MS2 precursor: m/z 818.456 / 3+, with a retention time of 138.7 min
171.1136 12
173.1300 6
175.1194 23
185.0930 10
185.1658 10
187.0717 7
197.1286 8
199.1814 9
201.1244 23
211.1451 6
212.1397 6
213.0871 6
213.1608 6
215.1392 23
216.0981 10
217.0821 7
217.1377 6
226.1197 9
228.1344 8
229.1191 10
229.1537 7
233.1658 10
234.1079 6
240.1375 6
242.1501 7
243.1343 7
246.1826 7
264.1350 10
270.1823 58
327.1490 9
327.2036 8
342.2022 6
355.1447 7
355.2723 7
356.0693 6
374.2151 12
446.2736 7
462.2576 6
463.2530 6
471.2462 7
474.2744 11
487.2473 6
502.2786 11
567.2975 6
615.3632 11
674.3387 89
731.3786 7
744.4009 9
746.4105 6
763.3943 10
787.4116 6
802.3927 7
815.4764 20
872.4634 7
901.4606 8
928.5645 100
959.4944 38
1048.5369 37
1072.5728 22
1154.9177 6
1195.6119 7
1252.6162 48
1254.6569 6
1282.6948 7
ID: (pyro)-QILGIHGLLPPC(cam)VISQEIQAQR, 99%
Chemical formula: C109H181N31O31S | Calculated monoisotopic mass: 2452.3260 Da | Matched intensity: 34% | Bonds covered: 11 of 21 | Neutral mass: 2452.346 Da
Assignments:
* 175.1194 = y1+
* 374.2151 = y3+
* 502.2786 = y4+
* 615.3632 = y5+
* 744.4009 = y6+
* 872.4634 = y7+
* 959.4944 = y8+
* 1072.5728 = y9+
* 763.3943 = y13++
* 815.4764 = b8+
* 928.5645 = b9+
* 1282.6948 = b12+
* 471.2462 = y8-H2O++
* 197.1286 = a2+
* 355.1447 = int. PPC(cam)
* 567.2975 = int. PPC(cam)VI

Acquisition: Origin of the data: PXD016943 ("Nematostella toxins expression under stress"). The biological material was derived from Nematostella vectensis. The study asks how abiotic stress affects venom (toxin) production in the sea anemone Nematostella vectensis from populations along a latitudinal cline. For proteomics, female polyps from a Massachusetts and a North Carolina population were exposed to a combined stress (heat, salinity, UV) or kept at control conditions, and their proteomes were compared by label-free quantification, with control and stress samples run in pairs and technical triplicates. The sample: material: whole polyps (3 females pooled); strain: North Carolina population; treatment: control (20 °C, normal conditions). The digesting enzyme was trypsin. How were the spectra acquired? On Q Exactive, using HCD.